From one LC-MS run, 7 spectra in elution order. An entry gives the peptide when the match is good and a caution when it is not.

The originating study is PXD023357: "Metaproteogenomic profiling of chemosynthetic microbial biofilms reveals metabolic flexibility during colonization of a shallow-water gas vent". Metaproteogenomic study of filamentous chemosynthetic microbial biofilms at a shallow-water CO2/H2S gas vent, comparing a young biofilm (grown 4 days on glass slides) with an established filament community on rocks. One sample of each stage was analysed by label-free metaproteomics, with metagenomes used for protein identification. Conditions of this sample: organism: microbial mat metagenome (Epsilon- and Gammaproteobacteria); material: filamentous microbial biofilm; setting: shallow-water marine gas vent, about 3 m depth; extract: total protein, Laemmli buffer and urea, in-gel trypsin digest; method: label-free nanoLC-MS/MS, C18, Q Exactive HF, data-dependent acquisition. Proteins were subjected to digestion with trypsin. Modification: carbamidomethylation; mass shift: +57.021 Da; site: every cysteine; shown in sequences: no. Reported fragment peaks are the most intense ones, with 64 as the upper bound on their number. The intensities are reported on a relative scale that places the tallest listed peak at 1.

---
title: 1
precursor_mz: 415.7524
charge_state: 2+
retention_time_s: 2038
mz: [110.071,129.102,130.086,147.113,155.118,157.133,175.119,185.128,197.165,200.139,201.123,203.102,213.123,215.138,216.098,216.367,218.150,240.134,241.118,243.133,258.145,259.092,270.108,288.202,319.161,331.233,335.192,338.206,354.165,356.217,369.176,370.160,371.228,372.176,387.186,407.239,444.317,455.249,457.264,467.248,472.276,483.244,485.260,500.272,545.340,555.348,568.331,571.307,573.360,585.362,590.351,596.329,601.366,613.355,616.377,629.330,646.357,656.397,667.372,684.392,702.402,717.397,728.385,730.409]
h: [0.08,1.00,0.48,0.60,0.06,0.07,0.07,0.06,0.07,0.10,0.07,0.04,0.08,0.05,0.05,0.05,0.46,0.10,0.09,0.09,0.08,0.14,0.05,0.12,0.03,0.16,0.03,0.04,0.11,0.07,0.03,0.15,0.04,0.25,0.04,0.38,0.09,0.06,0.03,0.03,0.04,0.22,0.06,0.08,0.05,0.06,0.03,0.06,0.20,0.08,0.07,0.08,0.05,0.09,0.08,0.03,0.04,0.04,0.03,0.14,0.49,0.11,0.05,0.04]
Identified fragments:
y1	147.113
y2	218.150
y3	331.233
y4	444.317
y5	573.360
y6	702.402
b2	258.145
b3	387.186
b4	500.272
b5	613.355
b6	684.392
y1-H2O	129.102
y1-NH3	130.086
y2-H2O	200.139
y2-NH3	201.123
y5-H2O	555.348
b2-H2O	240.134
b2-NH3	241.118
b3-H2O	369.176
b3-NH3	370.160
b4-NH3	483.244
b5-NH3	596.329
b6-NH3	667.372
a4	472.276
a5	585.362
a6	656.397
parent-NH3++	407.239
LA-CO internal	157.133
LA internal	185.128
EL-CO internal	215.138
EL internal	243.133
EE internal	259.092
ELL-H2O internal	338.206
EEL-H2O internal	354.165
ELL internal	356.217
EEL internal	372.176
EELL internal	485.260
Best candidate: KEELLAK (high)
Modifications: none; Chemical formula: C37H67N9O12; Mass error: -0.8 ppm

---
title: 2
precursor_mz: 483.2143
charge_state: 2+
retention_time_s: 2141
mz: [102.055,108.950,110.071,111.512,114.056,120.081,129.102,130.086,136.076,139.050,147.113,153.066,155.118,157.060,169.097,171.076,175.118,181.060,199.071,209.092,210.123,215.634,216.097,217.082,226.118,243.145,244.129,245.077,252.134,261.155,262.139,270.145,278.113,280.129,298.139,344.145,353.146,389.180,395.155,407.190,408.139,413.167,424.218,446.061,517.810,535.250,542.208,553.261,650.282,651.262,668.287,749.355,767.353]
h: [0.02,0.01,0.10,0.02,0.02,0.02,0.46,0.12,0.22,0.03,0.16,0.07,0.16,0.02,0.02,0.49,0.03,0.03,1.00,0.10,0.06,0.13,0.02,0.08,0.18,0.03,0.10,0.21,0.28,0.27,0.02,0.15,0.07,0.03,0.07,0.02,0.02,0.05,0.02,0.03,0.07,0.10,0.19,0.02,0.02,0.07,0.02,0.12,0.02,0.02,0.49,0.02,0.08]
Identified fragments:
y1	147.113
y2	261.155
y3	424.218
y4	553.261
y5	668.287
y6	767.353
b2	199.071
b3	298.139
b4	413.167
b5	542.208
y1-H2O	129.102
y1-NH3	130.086
y2-H2O	243.145
y2-NH3	244.129
y3-NH3	407.190
y4-H2O	535.250
y5-H2O	650.282
y5-NH3	651.262
b2-H2O	181.060
b3-H2O	280.129
b4-H2O	395.155
a1	114.056
a2	171.076
a3	270.145
DE-CO internal	217.082
DE internal	245.077
YN internal	278.113
VDE internal	344.145
DEY internal	408.139
imm. E	102.055
imm. Y	136.076
Best candidate: [Delta:H(2)C(2)]-DGVDEYNK (high)
Modifications: an acetaldehyde adduct on the N-terminus; Mass error: +0.3 ppm

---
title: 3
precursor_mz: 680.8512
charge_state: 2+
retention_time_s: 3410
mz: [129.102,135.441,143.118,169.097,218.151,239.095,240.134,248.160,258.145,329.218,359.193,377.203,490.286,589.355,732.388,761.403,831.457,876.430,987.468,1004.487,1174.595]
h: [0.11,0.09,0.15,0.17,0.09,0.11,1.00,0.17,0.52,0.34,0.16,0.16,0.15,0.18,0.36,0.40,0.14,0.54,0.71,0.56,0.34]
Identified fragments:
y2	248.160
y3	377.203
y4	490.286
y5	589.355
y7	761.403
y8	876.430
y9	1004.487
y11	1174.595
b3	258.145
y1-H2O	129.102
y3-H2O	359.193
y9-NH3	987.468
b2-H2O	169.097
b3-H2O	240.134
Best candidate: VSAVQN[Deamidated]GDVIETK (very high)
Modifications: deamidation on N6; Chemical formula: C57H97N15O23; Mass error: -0.2 ppm

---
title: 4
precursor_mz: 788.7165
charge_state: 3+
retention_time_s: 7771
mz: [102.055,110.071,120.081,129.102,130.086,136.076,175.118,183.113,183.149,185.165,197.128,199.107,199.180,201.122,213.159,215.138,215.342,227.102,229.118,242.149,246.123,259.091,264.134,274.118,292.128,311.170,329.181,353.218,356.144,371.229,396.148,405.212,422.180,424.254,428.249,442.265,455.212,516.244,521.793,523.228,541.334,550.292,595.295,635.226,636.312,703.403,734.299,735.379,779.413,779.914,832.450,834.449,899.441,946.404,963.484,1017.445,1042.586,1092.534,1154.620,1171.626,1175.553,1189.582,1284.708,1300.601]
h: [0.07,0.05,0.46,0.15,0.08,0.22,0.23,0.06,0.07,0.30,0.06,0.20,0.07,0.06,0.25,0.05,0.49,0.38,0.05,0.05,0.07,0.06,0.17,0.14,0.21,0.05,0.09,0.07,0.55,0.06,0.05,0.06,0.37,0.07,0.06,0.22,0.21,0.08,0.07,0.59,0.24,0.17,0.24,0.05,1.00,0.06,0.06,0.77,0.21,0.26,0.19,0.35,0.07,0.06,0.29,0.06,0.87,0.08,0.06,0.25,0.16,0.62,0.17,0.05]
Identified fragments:
y1	175.118
y3	422.180
y4	523.228
y5	636.312
y6	735.379
y7	834.449
y8	963.484
y9	1092.534
y10	1189.582
y10++	595.295
b2	213.159
b4	371.229
b5	442.265
b6	541.334
b10	899.441
b12	1175.553
b4-H2O	353.218
b5-H2O	424.254
a2	185.165
IT-H2O internal	197.128
EP-CO internal	199.107
EV-CO internal	201.122
IT internal	215.138
EP internal	227.102
EV internal	229.118
AVA internal	242.149
EE internal	259.091
ASAV internal	329.181
EPE internal	356.144
PEEV internal	455.212
imm. E	102.055
imm. F	120.081
Best candidate: VIASAVAN[Deamidated]GDFEPEEVVITSCR (high)
Modifications: deamidation on N8; Chemical formula: C101H162N26O37S; Mass error: -1.6 ppm

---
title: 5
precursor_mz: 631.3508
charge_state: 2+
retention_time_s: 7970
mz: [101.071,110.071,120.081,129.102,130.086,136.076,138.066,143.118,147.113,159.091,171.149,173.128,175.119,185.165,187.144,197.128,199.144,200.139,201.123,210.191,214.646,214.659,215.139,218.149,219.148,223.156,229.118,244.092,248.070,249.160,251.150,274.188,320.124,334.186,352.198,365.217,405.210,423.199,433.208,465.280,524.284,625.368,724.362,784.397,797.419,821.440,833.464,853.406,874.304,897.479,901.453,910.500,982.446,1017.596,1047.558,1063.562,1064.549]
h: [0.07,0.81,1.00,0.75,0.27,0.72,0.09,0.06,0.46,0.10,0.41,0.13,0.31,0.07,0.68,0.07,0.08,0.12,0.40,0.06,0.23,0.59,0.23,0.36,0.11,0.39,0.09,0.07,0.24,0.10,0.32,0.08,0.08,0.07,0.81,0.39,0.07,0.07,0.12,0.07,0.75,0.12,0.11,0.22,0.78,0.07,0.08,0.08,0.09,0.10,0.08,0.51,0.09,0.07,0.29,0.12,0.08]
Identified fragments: none
Best candidate: none found

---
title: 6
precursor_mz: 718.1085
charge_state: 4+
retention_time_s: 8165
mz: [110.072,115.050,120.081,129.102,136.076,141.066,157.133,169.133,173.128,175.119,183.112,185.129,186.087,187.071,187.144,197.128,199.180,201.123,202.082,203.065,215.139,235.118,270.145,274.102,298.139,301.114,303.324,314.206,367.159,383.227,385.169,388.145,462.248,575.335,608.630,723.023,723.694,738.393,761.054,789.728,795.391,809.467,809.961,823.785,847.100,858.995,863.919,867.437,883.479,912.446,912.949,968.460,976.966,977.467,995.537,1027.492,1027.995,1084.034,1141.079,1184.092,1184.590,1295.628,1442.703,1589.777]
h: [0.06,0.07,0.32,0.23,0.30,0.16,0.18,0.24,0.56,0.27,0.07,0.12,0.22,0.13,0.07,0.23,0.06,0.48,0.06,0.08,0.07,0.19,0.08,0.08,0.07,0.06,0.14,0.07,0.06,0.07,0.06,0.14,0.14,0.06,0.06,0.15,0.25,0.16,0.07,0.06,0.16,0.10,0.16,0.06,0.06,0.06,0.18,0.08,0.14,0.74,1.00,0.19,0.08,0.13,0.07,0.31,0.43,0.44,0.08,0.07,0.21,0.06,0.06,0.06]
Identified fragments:
y1	175.119
y4	462.248
y5	575.335
y6	738.393
y7	867.437
y8	995.537
y11	1295.628
y12	1442.703
y13	1589.777
y13++	795.391
y14++	863.919
y15++	912.446
y15+++	608.630
y16++	976.966
y17++	1027.492
y18++	1084.034
y18+++	723.023
y20++	1184.092
y20+++	789.728
b2	115.050
b3	186.087
b4	301.114
b5	388.145
y16-NH3++	968.460
SL-CO internal	173.128
SL-H2O internal	183.112
AD internal	187.071
LT-CO internal	187.144
LT-H2O internal	197.128
SL internal	201.123
DS internal	203.065
LT internal	215.139
PH internal	235.118
ADS internal	274.102
LSI internal	314.206
imm. H	110.072
imm. F	120.081
imm. Y	136.076
y15++ iso1	912.949
y16++ iso1	977.467
y17++ iso1	1027.995
y20++ iso1	1184.590
Best candidate: GGADSLSILTEPHFFQGDKEYLGMVR isolated at M+2 (very high)
Modifications: none; Chemical formula: C128H195N33O40S

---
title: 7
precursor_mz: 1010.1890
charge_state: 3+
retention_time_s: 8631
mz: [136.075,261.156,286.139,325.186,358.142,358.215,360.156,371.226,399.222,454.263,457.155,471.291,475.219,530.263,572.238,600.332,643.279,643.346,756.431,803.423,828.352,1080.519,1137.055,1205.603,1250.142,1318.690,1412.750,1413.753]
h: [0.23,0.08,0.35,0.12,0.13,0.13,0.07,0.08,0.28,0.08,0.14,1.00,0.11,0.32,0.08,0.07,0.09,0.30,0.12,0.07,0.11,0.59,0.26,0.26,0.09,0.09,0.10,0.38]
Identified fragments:
y4	471.291
y5	600.332
y10	1205.603
y11	1318.690
y18++	1080.519
y19++	1137.055
y21++	1250.142
b3	286.139
b4	399.222
b5	530.263
b6	643.346
b7	756.431
y4-NH3	454.263
a4	371.226
PNL internal	325.186
IMI internal	358.215
PDEN[Deamidated] internal	457.155
imm. Y	136.075
Best candidate: ADVIMILLPDEN[Deamidated]QKEIYEAEIEPNLK (moderate); ADVIMILLPDENQ[Deamidated]KEIYEAEIEPNLK (very low)
These differ only in where the modification sits.